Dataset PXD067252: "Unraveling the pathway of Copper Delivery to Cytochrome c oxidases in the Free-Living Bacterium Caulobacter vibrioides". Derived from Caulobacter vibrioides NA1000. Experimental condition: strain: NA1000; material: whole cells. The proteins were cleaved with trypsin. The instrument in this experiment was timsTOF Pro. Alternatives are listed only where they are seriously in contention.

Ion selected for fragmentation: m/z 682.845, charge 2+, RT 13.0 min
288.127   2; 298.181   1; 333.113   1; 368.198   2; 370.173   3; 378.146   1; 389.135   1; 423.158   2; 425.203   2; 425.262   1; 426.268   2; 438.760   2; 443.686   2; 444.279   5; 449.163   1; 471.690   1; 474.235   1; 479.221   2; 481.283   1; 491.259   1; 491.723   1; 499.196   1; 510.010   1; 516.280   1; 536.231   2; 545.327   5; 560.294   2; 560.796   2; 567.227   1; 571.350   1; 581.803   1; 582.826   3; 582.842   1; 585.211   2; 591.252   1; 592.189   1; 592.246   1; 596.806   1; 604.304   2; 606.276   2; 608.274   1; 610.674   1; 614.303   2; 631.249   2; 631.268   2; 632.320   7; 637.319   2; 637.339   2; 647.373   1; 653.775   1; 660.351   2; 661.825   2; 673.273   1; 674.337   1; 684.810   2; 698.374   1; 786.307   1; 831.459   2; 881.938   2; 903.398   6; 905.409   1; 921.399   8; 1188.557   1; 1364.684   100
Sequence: TGSC[Carbamidomethyl]KGQTTPISK
Match probability: 99%
PTMs: carbamidomethylation on C4
Chemical formula: C55H97N17O21S
Share of listed intensity explained: 63%
Cleavages seen: 6 of 12
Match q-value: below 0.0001
Protein match: TonB-dependent outer membrane receptor (CCNA_01155, A0A0H3C8S1)
Position in protein: 480-492
Species: Caulobacter vibrioides
Measured neutral mass: 1363.675 Da
Order taken from the database: G2-S3, C4-K5, Q7-T8, P10-K13
What each peak is: y4 = 444.279, y5 = 545.327, y8 = 831.459, y10++ = 560.294, y12++ = 632.320, b6 = 591.252, b9 = 921.399, y4-H2O = 426.268, b9-H2O = 903.398, parent-NH3++ = 674.337, parent = 1364.684, y10++ iso1 = 560.796